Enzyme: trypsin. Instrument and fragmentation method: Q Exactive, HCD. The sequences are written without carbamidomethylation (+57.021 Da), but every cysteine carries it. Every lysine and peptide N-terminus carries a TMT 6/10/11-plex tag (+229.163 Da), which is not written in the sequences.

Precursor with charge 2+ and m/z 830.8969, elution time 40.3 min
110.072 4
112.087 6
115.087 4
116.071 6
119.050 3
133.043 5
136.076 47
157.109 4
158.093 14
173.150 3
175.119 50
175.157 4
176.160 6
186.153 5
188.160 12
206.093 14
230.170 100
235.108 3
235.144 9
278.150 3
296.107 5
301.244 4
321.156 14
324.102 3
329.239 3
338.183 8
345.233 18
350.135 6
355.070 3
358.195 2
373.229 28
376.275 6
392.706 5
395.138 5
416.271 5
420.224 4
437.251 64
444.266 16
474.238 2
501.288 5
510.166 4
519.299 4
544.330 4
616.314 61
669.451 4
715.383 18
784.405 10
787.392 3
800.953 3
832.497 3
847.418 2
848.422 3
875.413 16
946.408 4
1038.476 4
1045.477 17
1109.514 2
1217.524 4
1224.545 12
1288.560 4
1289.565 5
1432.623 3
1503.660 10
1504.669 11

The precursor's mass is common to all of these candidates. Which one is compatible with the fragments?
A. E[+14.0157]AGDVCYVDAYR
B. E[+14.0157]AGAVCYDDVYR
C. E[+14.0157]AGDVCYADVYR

Answer: C (E[+14.0157]AGDVCYADVYR).

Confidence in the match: probable
Peak annotations: y1 +R at 175.119 | y2 +Y at 338.183 | y3 +V at 437.251 | y7 at 946.408 | y8 +V at 1045.477 | y10 +GD at 1217.524 | y11 +A at 1288.560 | b1 +E[+14.0157] at 373.229 | b2 +A at 444.266 | b3 +G at 501.288 | b4 +D at 616.314 | b5 +V at 715.383 | b6 +C at 875.413 | b7 +Y at 1038.476 | b8 +A at 1109.514 | b9 +D at 1224.545 | y1-H2O at 157.109 | y1-NH3 at 158.093 | y2-NH3 at 321.156 | y3-NH3 at 420.224 | a1 at 345.233 | a2 at 416.271 | a6 at 847.418 | int. YA at 235.108 | int. CY-CO at 296.107 | int. CY at 324.102 | int. YAD at 350.135 | int. CYA at 395.138 | int. CYAD at 510.166 | R-NH3 immonium at 112.087 | C(cam) immonium at 133.043 | Y immonium at 136.076 | whole tag at 230.170 | y11 13C at 1289.565